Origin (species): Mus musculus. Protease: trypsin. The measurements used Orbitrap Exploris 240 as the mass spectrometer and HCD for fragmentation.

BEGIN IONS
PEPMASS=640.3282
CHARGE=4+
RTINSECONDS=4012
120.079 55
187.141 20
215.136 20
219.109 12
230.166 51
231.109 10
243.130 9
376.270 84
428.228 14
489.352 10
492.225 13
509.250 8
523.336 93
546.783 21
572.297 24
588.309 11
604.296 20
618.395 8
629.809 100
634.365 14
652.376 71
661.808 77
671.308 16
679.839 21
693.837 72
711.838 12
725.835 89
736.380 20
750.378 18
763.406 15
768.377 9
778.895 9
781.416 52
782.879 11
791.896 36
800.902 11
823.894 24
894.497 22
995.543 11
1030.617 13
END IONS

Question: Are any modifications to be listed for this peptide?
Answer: Yes, the peptide has a TMT 6/10/11-plex tag on the N-terminus, oxidation on M1, a TMT 6/10/11-plex tag on K5 and a TMT 6/10/11-plex tag on K15.

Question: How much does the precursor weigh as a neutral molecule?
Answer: Multiplying (m/z − 1.00728) by 4 gives a neutral mass of 2557.284 Da.

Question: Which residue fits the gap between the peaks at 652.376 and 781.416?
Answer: The gap is 129.040, which matches glutamate (E), residue mass 129.043.

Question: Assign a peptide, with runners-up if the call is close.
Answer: (+229.16)-M(+15.99)DQDK(+229.16)DDQITLEEFK(+229.16) (confidence 99%)

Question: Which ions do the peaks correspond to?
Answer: [(120.08, "F immonium"), (187.14, "internal IT-CO"), (215.14, "internal IT"), (230.17, "whole tag"), (243.13, "internal LE"), (376.27, "y1"), (428.23, "b2-CH4SO"), (492.23, "b2"), (523.34, "y2"), (546.78, "b5(2+)"), (588.31, "internal DK(+229.16)D"), (604.30, "b6(2+)"), (634.37, "y3-H2O"), (652.38, "y3"), (661.81, "b7(2+)"), (671.31, "b4-CH4SO"), (725.84, "b8(2+)"), (763.41, "y4-H2O"), (781.42, "y4"), (823.89, "b10-H2O(2+)"), (894.50, "y5"), (995.54, "y6")]